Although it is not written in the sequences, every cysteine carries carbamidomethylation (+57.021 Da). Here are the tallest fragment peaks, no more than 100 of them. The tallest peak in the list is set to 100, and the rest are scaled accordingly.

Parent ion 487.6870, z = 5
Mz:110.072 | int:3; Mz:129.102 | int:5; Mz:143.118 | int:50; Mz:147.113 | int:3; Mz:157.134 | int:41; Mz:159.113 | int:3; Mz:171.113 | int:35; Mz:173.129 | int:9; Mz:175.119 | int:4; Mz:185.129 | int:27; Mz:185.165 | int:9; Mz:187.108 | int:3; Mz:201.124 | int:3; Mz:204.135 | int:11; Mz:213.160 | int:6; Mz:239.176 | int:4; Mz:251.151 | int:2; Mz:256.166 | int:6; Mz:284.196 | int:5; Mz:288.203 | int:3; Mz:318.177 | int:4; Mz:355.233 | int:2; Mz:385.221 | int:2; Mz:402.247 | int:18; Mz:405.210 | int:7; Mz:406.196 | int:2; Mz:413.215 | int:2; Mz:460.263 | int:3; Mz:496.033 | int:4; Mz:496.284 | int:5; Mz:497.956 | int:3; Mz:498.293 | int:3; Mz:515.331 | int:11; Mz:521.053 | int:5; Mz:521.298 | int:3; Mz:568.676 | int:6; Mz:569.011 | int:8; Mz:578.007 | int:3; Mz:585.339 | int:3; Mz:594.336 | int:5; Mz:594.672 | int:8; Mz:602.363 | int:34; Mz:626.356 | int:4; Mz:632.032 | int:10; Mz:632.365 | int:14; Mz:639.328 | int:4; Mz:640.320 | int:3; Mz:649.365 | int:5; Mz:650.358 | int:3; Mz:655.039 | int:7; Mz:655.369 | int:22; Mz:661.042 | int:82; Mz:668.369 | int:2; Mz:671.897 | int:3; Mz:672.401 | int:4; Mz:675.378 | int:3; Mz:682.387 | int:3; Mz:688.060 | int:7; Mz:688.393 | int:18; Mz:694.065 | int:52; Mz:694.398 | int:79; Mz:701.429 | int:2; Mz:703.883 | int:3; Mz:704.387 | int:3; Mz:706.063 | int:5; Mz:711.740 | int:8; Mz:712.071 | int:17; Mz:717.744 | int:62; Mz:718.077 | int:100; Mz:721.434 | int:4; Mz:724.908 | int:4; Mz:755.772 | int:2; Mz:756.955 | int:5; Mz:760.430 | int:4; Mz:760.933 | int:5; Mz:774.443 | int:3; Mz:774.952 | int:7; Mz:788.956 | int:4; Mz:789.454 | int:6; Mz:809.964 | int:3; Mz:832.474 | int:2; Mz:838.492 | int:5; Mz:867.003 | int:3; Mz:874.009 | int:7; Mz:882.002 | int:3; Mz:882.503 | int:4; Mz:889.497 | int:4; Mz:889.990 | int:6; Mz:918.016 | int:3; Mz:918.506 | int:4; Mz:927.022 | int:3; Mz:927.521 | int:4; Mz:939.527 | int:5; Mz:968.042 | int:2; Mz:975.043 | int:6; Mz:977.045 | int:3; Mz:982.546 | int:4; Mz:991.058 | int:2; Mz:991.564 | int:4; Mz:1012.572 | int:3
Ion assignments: 147.113 y1, 204.135 y2, 318.177 y3, 405.210 y4, 639.328 y6, 594.336 y15^3+, 632.032 y16^3+, 991.058 y17^2+, 661.042 y17^3+, 694.065 y18^3+, 717.744 y19^3+, 171.113 b2, 284.196 b3, 355.233 b4, 129.102 y1-H2O, 187.108 y2-NH3, 882.002 y15-H2O^2+, 982.546 y17-NH3^2+, 143.118 a2, 256.166 internal-ALA, 110.072 H immonium, 594.672 y15^3+ M+1, 632.365 y16^3+ M+1, 694.398 y18^3+ M+1, 718.077 y19^3+ M+1, 882.503 y15-H2O^2+ M+1, 991.564 y17^2+ M+1
Sequences that fit:
#1 VALAVSLNLRTFLRLQPHSNGK (0.99)
Modified residues: none
Elemental formula: C109H184N34O29
Share of listed intensity explained: 55%
Bonds covered: 11 of 21
From protein: Mevalonate kinase (MVK, Q03426)
Organism: Homo sapiens
Order not fixed by the main ion series: V1-A2, N8-Q16, P17-H18

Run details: The sample material stems from Homo sapiens. Proteins were cut into peptides with trypsin. Peptide fragmentation: HCD.